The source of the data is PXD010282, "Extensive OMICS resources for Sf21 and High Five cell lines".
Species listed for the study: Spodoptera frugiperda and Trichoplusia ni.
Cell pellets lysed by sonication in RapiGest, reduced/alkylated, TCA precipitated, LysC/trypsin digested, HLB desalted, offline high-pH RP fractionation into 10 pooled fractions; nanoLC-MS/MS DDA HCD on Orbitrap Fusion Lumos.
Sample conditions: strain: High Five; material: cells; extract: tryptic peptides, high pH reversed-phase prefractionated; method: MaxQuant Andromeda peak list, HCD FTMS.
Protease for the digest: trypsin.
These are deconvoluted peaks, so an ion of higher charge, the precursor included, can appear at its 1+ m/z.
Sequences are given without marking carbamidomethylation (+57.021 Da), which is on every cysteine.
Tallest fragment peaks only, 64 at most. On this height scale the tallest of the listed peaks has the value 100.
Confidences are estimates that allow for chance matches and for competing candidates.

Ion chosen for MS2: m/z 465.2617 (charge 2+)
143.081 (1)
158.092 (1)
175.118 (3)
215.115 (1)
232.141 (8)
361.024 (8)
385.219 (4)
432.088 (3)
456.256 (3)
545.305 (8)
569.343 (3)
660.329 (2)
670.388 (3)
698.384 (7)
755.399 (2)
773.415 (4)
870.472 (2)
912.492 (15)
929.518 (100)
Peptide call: RLDALEGR (99%)
Calculated mass: 928.5090 Da; Precursor error: -0.2 ppm; Intensity explained: 84%; Bonds covered: 7 of 7; Observed mass: 928.509 Da
Interpreted peaks: y1-NH3+ = 158.092 | y1+ = 175.118 | y2-NH3+ = 215.115 | y2+ = 232.141 | b3+ = 385.219 | b4+ = 456.256 | y5+ = 545.305 | b5+ = 569.343 | y6+ = 660.329 | a6+ = 670.388 | b6+ = 698.384 | b7+ = 755.399 | y7+ = 773.415 | precursor+ = 929.518